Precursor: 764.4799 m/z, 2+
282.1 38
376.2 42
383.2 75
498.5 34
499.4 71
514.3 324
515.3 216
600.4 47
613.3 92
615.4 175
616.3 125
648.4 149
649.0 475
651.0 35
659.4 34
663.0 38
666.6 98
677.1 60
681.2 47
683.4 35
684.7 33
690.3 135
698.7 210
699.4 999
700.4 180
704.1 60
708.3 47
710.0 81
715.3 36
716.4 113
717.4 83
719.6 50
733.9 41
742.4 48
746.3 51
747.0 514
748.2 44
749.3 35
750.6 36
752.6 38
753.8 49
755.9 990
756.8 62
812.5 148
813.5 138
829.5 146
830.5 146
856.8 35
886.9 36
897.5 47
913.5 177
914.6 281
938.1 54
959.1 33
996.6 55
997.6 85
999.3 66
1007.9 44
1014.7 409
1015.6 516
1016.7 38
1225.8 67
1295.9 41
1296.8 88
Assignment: (+229.16)-SGLLVLTTPLATL
Match probability: 0.99
PTMs: a TMT 6/10/11-plex tag on the N-terminus
Calculated monoisotopic mass: 1526.9486 Da
Precursor error: -2.2 ppm
Explained intensity: 43%
Cleavages seen: 6 of 12
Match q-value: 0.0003
Neutral mass: 1526.945 Da
Cleavage: one end was not made by the enzyme
Residues whose order the peaks leave open: S1-L4, P9-A11, T12-L13
Ions assigned: 514.3: y5 | 600.4: b4 | 615.4: y6 | 699.4: b5 | 700.4: b5 iso1 | 716.4: y7 | 755.9: p-H2O²⁺ | 812.5: b6 | 829.5: y8 | 913.5: b7 | 996.6: b8-H2O | 1014.7: b8 | 1295.9: b11

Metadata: Source organism: Rattus norvegicus. Rats were fed a choline-deficient L-amino acid-defined (CDAA) diet with cholesterol to induce NASH or a choline-supplemented (CSAA) control diet, and liver and plasma were profiled by TMT proteomics at 12 weeks to find fibrosis-predictive plasma biomarkers. Healthy and diseased animals were distributed equally across TMT plexes, and the results were integrated with liver RNA-Seq and histology. Recorded for this sample: strain: Han Wistar (RjHan:WI); time: 12 weeks on diet; diet: CDAA and CSAA animals mixed in one TMT plex. Digestion enzyme: trypsin. Instrument used: Orbitrap Fusion Lumos. Fragmentation used: CID. Fragment masses are of low resolution, good to about 0.5 m/z.